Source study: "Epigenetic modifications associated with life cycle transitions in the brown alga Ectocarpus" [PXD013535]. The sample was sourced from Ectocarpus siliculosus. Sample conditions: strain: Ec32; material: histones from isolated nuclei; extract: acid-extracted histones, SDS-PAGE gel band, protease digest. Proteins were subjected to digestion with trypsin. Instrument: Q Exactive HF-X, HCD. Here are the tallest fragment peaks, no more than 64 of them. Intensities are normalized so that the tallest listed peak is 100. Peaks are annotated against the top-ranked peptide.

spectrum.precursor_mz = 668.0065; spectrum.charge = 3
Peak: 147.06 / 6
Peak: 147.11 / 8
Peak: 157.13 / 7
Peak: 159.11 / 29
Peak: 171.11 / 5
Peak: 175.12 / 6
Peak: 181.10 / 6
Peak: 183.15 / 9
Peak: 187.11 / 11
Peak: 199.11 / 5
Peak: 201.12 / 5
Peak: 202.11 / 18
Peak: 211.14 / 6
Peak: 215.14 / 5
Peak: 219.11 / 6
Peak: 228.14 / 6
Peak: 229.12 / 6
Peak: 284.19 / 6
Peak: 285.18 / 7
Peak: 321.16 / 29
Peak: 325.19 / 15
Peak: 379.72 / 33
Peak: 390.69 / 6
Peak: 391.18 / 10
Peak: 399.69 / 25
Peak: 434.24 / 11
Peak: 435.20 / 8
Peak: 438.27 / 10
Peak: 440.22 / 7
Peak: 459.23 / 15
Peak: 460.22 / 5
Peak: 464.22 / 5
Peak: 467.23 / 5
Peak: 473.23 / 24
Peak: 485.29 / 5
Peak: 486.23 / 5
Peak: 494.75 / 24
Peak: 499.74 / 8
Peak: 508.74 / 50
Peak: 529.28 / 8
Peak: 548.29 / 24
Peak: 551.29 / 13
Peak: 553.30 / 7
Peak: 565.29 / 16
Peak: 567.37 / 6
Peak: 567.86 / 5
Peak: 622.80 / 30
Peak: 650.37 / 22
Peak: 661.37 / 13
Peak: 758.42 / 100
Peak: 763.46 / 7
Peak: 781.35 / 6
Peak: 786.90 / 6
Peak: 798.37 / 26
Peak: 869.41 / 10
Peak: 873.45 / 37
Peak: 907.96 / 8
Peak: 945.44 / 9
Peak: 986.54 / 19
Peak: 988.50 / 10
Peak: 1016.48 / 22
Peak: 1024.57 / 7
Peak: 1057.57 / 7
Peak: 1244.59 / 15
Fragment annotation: y1 = 147.11; PL-CO internal = 183.15; LD-CO internal = 201.12; PL internal = 211.14; FA internal = 219.11; LN internal = 228.14; LD internal = 229.12; y2 = 321.16; PLN internal = 325.19; y6^2 = 379.72; b7-H2O^2 = 390.69; b7-NH3^2 = 391.18; b7^2 = 399.69; y3 = 434.24; PLNL internal = 438.27; DPLN internal = 440.22; b8-H2O^2 = 464.22; b8^2 = 473.23; b9-H2O^2 = 499.74; b9^2 = 508.74; b4 = 529.28; y4 = 548.29; b10^2 = 565.29; b11^2 = 622.80; y5 = 661.37; y6 = 758.42; b7-NH3 = 781.35; b7 = 798.37; y7 = 873.45; b8 = 945.44; y8 = 986.54; b9 = 1016.48; y9 = 1057.57; b11 = 1244.59
Peptide call: KDREPGDFALDPLNLC(pam)K (probable)
Calculated monoisotopic mass: 2000.9990 Da
Precursor error: -0.6 ppm
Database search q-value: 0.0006
Protein: Light harvesting complex protein (LHCP30, D7FQJ9)
Neutral mass: 2000.998 Da